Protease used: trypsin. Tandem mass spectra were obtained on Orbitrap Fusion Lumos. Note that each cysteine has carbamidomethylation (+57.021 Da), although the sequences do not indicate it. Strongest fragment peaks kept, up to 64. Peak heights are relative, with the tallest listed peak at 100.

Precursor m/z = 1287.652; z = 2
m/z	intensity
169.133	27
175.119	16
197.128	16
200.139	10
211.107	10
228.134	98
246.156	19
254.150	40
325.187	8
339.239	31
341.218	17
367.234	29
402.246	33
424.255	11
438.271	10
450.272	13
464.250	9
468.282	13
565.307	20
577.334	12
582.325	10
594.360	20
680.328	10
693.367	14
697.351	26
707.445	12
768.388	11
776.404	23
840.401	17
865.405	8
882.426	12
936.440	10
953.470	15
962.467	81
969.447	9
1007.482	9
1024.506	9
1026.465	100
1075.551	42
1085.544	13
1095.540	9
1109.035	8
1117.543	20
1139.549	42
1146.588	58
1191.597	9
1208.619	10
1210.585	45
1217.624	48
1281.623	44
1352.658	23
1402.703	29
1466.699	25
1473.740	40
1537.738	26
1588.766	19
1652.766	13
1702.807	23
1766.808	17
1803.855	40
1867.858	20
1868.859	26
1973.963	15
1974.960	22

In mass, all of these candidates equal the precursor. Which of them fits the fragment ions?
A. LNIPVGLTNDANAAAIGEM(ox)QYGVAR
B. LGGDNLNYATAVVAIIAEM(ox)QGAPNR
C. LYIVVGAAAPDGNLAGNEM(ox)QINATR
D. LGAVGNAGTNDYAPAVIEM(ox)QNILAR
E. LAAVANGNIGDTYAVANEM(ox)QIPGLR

(A)
Per candidate, the matched b and y ions number 23 for A, 3 for B, 1 for C, 4 for D and 1 for E.

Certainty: high
Fragment matches:
169.13 → int. PV-CO
175.12 → y(1)
197.13 → int. PV
200.14 → a(2)
211.11 → b(2)-NH3
228.13 → b(2)
246.16 → y(2)
254.15 → int. PVG
325.19 → int. NIP
341.22 → b(3)
367.23 → int. IPVG
402.25 → y(4)
424.26 → int. NIPV
438.27 → b(4)
468.28 → int. PVGLT
565.31 → y(5)
577.33 → b(6)-NH3
582.33 → int. PVGLTN
594.36 → b(6)
693.37 → y(6)
707.45 → b(7)
776.40 → y(7)-CH4SO
840.40 → y(7)
962.47 → y(9)-CH4SO
969.45 → y(8)
1026.47 → y(9)
1075.55 → y(10)-CH4SO
1085.54 → y(22)-CH4SO²⁺
1109.04 → y(22)-NH3²⁺
1117.54 → y(22)²⁺
1139.55 → y(10)
1146.59 → y(11)-CH4SO
1210.59 → y(11)
1217.62 → y(12)-CH4SO
1281.62 → y(12)
1352.66 → y(13)
1402.70 → y(14)-CH4SO
1466.70 → y(14)
1473.74 → y(15)-CH4SO
1537.74 → y(15)
1588.77 → y(16)-CH4SO
1652.77 → y(16)
1702.81 → y(17)-CH4SO
1766.81 → y(17)
1803.86 → y(18)-CH4SO
1867.86 → y(18)
1868.86 → y(18) M+1
1973.96 → y(20)-CH4SO
1974.96 → y(20)-CH4SO M+1